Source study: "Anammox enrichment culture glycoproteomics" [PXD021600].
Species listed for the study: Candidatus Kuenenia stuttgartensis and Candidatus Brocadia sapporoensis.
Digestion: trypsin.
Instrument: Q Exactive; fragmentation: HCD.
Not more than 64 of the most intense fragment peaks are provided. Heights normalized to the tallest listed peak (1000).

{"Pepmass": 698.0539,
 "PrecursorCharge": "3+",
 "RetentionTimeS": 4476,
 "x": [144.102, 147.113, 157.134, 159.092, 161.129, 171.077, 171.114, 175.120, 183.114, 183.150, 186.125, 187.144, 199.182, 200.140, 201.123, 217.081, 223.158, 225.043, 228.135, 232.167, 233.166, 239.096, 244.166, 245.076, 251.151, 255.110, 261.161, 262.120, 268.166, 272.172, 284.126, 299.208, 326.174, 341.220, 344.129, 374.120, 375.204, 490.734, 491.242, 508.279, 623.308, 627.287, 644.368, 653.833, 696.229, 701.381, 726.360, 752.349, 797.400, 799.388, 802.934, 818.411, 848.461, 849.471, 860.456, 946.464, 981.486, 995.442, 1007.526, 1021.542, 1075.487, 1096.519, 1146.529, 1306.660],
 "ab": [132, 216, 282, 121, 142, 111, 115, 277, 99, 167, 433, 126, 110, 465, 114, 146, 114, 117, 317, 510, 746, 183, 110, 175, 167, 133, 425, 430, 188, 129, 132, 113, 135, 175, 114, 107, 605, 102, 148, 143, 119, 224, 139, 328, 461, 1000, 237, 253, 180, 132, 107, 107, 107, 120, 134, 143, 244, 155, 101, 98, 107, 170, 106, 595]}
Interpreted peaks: {"y1": 161.129, "y2": 232.167, "y4": 508.279, "y5": 623.308, "y6": 752.349, "y8": 981.486, "y9": 1096.519, "y11": 1306.660, "y11++": 653.833, "y14++": 802.934, "b2": 261.161, "b3": 375.204, "y1-NH3": 144.102, "a2": 233.166, "internal-LGK": 299.208, "internal-PID": 326.174, "internal-NLL": 341.220}
Best candidate: IFNLLGKPIDTKEDFEAK[Methyl]
How sure: 60%
Could also be: IFNLLGKPIDTKEDFE[Methyl]AK (25%); something else (15%)
Source protein: ATP synthase subunit beta (atpD, Q1Q3H0)
Location: 96-113